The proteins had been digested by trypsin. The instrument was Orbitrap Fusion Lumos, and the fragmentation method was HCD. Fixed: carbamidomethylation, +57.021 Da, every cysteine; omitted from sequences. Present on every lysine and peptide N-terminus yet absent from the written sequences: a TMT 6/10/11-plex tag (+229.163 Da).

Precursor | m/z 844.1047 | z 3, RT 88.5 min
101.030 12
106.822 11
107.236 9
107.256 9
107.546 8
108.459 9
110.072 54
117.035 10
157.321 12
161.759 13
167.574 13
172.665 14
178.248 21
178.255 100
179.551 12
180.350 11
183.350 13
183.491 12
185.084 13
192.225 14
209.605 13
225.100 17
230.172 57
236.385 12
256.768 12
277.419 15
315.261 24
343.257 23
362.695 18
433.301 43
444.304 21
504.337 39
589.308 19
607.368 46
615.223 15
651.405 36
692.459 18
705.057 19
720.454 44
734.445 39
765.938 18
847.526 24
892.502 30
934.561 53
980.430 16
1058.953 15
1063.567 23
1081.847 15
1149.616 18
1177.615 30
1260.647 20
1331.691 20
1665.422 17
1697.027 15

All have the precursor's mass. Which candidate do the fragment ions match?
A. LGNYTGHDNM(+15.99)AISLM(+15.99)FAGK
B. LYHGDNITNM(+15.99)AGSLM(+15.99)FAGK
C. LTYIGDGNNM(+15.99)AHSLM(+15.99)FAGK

Option C, LTYIGDGNNM(+15.99)AHSLM(+15.99)FAGK.

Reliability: 0.99
Marked peaks: {"whole tag": 230.17, "immonium H": 110.07, "y7-CH4SO": 934.56, "b3": 607.37, "b4": 720.45, "y2": 433.30, "y5-CH4SO": 734.45, "y3": 504.34, "y4": 651.41, "b6": 892.50, "b9": 1177.62, "a1": 315.26, "y6-CH4SO": 847.53, "b1": 343.26, "b8": 1063.57, "b2": 444.30, "b10-CH4SO": 1260.65, "b11-CH4SO": 1331.69, "a9": 1149.62, "a4": 692.46}